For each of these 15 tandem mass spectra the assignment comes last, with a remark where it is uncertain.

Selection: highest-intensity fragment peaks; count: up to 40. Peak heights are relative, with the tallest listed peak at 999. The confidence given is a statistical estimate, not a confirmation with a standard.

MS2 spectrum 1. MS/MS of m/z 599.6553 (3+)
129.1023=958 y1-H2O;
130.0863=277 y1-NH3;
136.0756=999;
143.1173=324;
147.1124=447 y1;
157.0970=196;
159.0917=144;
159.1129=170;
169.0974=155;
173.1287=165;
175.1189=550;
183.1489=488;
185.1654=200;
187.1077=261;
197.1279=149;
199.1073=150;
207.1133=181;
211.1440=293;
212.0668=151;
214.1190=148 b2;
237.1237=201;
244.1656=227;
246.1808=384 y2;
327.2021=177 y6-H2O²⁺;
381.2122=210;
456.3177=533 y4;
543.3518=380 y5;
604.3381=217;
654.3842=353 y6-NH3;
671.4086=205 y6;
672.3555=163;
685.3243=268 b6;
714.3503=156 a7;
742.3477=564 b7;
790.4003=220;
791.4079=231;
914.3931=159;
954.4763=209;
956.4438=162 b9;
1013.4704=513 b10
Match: VNERAN[+0.9840]GVDGLQSPIVK, probability 95%
Precursor error: +0.7 ppm
Residues the ladder does not order: V1-N2, E3-N6, V8-D9, P14-I15

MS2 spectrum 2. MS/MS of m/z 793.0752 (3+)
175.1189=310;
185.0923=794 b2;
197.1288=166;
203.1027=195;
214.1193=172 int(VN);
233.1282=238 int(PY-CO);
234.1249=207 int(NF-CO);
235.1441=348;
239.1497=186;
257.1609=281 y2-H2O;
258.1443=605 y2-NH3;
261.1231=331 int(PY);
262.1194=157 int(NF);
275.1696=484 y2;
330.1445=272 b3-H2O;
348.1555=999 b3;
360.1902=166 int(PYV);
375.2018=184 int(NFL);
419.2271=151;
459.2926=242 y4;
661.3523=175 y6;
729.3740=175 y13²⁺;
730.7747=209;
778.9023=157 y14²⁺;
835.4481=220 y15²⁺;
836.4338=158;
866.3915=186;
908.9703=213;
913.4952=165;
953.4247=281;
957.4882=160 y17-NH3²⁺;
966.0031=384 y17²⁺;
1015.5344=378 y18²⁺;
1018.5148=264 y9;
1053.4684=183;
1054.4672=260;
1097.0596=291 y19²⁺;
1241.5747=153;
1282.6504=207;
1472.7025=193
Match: SPYVNFLVARPDNKDSDAIQK, probability 99%
Precursor error: -1.5 ppm
Residues the ladder does not order: S1-P2, N5-F6, A9-D12, N13-D15, S16-D17, A18-I19, Q20-K21

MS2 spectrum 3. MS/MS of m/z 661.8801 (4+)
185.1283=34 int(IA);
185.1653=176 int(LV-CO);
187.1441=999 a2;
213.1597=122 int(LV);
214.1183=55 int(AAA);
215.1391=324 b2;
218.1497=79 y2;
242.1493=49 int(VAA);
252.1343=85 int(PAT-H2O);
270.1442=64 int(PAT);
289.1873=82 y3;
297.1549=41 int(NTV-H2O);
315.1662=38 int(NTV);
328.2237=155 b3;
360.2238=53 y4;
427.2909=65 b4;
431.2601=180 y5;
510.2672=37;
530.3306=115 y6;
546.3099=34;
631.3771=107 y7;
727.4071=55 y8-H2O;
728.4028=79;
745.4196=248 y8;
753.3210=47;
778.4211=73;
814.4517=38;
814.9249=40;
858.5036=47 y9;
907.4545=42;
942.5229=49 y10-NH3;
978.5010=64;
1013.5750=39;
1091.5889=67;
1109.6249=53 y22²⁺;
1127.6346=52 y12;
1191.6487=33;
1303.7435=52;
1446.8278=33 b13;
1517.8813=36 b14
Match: TILVIAEHD[+14.0157]NKVVAPATLNTVAAAAK, probability 45% or TILVIAE[+14.0157]HDNKVVAPATLNTVAAAAK, probability 35% or TILVIAEHDNK[+14.0157]VVAPATLNTVAAAAK, probability 5%

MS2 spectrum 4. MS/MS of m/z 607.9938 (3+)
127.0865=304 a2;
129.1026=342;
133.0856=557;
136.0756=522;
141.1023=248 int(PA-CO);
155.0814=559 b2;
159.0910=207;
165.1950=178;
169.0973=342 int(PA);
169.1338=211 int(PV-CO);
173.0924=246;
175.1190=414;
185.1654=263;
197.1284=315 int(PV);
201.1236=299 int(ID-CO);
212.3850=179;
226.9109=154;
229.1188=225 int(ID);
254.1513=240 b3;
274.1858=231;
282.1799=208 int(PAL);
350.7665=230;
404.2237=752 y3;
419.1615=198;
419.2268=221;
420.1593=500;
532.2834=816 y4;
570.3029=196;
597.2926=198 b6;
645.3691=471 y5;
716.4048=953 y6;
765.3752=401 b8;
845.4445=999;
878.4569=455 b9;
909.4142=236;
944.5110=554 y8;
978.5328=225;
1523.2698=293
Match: GPVVDEPALIDALQSQR[+14.0157], probability 45%

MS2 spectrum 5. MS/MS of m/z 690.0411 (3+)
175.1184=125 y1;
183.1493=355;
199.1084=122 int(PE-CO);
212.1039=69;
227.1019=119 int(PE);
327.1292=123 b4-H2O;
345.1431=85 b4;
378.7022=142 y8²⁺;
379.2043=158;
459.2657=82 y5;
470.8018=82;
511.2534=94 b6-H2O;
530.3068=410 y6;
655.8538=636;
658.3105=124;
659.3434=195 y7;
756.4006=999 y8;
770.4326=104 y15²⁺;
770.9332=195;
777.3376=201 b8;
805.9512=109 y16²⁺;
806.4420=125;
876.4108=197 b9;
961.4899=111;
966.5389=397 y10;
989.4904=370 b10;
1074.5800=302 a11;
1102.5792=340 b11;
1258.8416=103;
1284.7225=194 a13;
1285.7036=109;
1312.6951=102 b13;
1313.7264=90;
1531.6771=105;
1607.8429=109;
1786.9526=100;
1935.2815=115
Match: DAGTLAPEVLLPIPEAGGVAR plus a sodium ion in place of a proton (+21.982 Da), site not determined, probability 90%

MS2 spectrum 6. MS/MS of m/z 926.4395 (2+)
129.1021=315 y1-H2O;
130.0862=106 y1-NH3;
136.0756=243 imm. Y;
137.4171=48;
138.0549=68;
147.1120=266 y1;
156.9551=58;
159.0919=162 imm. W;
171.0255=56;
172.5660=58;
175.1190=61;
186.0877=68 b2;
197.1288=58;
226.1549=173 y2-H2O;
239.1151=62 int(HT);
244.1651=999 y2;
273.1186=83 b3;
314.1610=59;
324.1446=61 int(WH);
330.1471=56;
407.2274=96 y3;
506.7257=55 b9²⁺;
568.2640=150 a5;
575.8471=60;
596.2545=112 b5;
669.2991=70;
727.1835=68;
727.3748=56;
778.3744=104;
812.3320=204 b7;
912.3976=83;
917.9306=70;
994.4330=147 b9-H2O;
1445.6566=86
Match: ANSWHTDVTFVDAYPK isolated at M+1, probability 99%
Residues the ladder does not order: A1-N2, W4-H5, T6-D7, V8-T9, F10-A13

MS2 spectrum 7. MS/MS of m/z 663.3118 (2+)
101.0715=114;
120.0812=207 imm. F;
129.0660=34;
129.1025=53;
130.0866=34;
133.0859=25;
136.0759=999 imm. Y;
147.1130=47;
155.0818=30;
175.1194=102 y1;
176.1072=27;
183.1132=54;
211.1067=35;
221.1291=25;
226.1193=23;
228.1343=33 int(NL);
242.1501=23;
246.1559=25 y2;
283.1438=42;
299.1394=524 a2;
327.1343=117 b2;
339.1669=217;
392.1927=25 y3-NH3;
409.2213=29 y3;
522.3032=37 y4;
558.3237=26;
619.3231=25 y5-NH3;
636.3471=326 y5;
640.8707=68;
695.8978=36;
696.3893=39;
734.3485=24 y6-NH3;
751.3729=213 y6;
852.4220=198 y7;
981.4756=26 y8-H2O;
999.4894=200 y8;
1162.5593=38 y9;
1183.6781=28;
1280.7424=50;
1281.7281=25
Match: YYFTN[+0.9840]NLYAR, probability 99%
Precursor error: +0.2 ppm
Residues the ladder does not order: none

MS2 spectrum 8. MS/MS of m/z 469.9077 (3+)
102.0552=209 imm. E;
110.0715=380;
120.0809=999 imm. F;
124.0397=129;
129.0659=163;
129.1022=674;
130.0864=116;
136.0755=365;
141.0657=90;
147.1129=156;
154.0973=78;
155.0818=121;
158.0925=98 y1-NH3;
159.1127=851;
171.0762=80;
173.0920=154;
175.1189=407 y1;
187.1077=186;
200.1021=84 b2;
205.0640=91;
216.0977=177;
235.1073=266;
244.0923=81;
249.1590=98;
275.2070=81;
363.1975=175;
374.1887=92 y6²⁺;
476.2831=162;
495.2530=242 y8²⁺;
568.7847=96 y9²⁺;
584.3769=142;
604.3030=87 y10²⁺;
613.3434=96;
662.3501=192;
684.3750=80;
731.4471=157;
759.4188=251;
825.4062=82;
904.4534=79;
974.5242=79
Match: QAAFLESEARER isolated at M+1, probability 85%
Residues the ladder does not order: Q1-A2, L5-E6, S7-E11

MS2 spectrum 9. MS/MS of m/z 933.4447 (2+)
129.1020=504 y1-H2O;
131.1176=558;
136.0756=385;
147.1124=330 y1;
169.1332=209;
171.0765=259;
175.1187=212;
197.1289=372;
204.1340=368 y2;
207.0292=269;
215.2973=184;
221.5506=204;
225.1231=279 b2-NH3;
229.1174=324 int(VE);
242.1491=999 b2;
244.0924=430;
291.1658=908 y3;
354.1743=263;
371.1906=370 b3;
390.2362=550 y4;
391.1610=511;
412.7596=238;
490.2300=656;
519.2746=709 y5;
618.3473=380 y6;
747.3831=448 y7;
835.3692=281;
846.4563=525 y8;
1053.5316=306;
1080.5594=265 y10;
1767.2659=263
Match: LQEEN[+0.9840]GNSFVEVEVSGK, probability 75% or LQEENGN[+0.9840]SFVEVEVSGK, probability 15%

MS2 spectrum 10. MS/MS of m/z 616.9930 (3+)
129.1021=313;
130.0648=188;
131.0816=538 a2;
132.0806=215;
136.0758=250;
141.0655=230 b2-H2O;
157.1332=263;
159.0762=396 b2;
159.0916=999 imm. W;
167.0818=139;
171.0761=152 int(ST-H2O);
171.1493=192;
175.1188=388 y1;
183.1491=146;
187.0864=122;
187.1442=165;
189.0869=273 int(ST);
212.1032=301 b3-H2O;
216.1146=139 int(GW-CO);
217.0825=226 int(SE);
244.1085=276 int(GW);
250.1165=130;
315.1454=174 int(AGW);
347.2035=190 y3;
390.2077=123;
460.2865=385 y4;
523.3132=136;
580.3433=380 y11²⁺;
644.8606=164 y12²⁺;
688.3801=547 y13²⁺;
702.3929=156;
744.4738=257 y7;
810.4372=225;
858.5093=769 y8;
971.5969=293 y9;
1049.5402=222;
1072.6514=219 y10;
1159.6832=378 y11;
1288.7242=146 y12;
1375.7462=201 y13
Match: ASAGWSESTLNKGVLATR isolated at M+1, probability 99%
Residues the ladder does not order: A1-S2, A3-W5, K12-V14, A16-T17

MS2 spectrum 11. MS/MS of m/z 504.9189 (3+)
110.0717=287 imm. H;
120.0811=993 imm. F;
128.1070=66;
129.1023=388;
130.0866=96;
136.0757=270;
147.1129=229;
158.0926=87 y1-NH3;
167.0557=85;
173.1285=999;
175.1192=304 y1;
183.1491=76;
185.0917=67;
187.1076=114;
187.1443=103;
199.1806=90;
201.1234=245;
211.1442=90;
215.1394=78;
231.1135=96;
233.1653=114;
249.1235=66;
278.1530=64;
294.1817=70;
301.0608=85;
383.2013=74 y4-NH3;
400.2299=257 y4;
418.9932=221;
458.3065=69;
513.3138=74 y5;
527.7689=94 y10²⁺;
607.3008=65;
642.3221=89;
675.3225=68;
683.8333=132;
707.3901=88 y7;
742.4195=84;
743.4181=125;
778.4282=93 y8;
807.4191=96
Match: TPEEFEAGHLPGAR isolated at M+2, probability 90%
Residues the ladder does not order: T1-E4, F5-E6, G8-H9, P11-A13

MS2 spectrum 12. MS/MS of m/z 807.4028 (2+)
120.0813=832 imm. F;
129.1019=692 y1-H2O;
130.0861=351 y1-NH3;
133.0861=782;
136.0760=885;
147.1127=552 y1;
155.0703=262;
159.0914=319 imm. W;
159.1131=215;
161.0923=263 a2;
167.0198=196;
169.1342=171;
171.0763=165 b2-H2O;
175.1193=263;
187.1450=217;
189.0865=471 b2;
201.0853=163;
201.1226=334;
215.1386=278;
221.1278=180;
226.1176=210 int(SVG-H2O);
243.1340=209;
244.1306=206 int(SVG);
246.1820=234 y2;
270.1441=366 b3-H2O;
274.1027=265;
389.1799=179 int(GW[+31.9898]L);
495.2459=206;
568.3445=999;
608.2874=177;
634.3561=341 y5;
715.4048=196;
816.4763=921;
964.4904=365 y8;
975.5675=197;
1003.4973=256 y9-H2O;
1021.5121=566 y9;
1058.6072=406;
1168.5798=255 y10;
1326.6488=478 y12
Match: TSVGTFGSGWGW[+31.9898]LVK, probability 85%
Precursor error: +1.5 ppm
Residues the ladder does not order: T1-S2, G4-T5, S8-W10, G11-L13

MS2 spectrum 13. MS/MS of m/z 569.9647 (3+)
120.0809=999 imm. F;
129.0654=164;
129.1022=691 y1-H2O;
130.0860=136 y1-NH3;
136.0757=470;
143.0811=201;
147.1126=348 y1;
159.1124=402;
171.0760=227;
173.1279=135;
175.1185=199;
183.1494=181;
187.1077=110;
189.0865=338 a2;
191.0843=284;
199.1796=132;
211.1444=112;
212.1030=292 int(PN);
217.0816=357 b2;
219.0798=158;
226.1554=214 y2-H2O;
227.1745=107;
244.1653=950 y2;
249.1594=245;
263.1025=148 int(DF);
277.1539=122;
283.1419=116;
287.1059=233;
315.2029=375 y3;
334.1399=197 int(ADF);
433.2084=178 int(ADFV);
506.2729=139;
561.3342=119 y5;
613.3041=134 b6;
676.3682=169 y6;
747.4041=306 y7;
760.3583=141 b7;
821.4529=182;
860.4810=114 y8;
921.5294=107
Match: TDGKPNFSLADFVAPK isolated at M+1, probability 99%
Residues the ladder does not order: T1-D2, G3-N6, F12-V13

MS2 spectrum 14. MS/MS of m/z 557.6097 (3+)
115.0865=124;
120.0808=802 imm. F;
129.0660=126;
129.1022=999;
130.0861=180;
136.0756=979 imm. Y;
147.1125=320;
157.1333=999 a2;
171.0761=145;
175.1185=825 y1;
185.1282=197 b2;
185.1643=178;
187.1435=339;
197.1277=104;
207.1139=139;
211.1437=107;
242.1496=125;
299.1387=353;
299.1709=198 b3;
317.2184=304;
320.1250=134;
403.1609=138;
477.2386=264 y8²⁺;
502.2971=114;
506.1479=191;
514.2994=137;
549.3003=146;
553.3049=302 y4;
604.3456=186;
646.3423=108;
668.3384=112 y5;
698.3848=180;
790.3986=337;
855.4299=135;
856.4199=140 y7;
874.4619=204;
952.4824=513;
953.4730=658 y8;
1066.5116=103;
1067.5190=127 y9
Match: ALNGFTNPSTN[+0.9840]SYKR, probability 98%
Precursor error: +0.8 ppm
Residues the ladder does not order: A1-L2, G4-T6, S9-T10, S12-K14

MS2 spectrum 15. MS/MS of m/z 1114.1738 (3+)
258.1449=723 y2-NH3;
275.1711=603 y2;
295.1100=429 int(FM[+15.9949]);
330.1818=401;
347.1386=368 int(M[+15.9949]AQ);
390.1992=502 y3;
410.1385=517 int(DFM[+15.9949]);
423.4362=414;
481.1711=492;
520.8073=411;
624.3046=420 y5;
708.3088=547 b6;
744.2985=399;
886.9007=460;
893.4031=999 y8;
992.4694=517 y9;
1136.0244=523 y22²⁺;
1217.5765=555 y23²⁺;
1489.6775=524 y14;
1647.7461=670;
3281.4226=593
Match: NLADFM[+15.9949]AQYPATNVEVAGHTDSVGPDAYN[+0.9840]QK, probability 90%
Precursor error: +0.2 ppm
Residues the ladder does not order: N1-M6, A7-Q8, P10-A17, G18-S22, G24-D26, A27-Y28, Q30-K31

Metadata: Peptides were produced with trypsin as the protease. The peptide ions were fragmented by HCD; the mass spectrometer was Q Exactive.